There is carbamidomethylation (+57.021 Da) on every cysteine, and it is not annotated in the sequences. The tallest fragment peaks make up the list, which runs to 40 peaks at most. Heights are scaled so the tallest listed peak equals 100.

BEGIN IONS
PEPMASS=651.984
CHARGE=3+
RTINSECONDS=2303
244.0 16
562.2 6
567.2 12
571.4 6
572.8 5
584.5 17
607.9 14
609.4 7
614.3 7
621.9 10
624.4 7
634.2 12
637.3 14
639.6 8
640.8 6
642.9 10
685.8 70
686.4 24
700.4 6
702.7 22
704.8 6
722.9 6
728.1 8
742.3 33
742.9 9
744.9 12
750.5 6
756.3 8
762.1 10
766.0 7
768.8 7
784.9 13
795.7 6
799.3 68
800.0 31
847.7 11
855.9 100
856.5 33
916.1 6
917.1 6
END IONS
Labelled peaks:
| m/z | ion |
|---|---|
| 855.9 | y14^2 |
| 685.8 | y11^2 |
| 799.3 | y13^2 |
| 742.3 | y12^2 |
| 584.5 | b5 |
| 244.0 | b2 |
| 637.3 | y10^2 |
| 567.2 | b5-NH3 |
| 634.2 | y5-NH3 |
Candidate: GWLNLPTDYDKEEFAR - fairly high
Modifications: none; Chemical formula: C89H128N22O28; Bond coverage: 5 of 15; Source protein: Glucose-6-phosphate isomerase (pgi, Q88UI4); Protein positions: 46-61; Species: Lactiplantibacillus plantarum; Precursor neutral mass: 1952.930 Da; Order taken from the database: G1-W2, T7-R16

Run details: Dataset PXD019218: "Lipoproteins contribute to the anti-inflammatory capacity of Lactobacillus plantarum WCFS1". organism=Lactiplantibacillus plantarum WCFS1. Lactobacillus plantarum WCFS1 wild type and its lgt (prolipoprotein diacylglyceryl transferase) deletion mutant were compared by proteomics of culture supernatant proteins. The aim was to see how loss of lipoprotein acylation changes the secreted proteins, including release of lipoproteins. Experimental condition: strain: WCFS1; material: culture supernatant proteins; medium: chemically defined medium; extract: TCA precipitation, SDS-PAGE gel slices; genotype: lgt deletion mutant; fraction: gel slice 5. Peptides were produced with trypsin as the protease. Which instrument and fragmentation? LTQ Orbitrap and CID. The fragment scans are low resolution (about ±0.5 m/z).